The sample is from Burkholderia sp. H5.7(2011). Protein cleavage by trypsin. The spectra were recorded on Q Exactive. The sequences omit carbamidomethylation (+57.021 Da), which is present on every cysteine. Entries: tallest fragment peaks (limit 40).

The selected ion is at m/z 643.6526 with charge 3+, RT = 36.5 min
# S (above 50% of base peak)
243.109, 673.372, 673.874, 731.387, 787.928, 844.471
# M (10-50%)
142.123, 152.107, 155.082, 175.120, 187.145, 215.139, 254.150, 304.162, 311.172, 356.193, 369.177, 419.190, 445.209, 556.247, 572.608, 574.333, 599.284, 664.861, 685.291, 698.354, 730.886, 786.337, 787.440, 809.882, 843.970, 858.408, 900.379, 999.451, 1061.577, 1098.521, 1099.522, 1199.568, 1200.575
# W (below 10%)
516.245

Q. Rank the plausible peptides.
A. LTPGVDFTVVNTEHDER
Confidence: 0.99

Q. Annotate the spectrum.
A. [(175.120, "y1 +R"), (304.162, "y2 +E"), (419.190, "y3 +D"), (556.247, "y4 +H"), (685.291, "y5 +E"), (786.337, "y6 +T"), (900.379, "y7 +N"), (999.451, "y8 +V"), (1098.521, "y9 +V"), (1199.568, "y10 +T"), (215.139, "b2 +LT"), (187.145, "a2"), (254.150, "int PGV"), (369.177, "int PGVD"), (516.245, "int PGVDF"), (1099.522, "y9 M+1"), (1200.575, "y10 M+1")]
Looks chimeric with: GGQLIDQRPFGSVGTIQR (3+), giving b3 243.109, b4 356.193, y5 574.333, y10 1061.577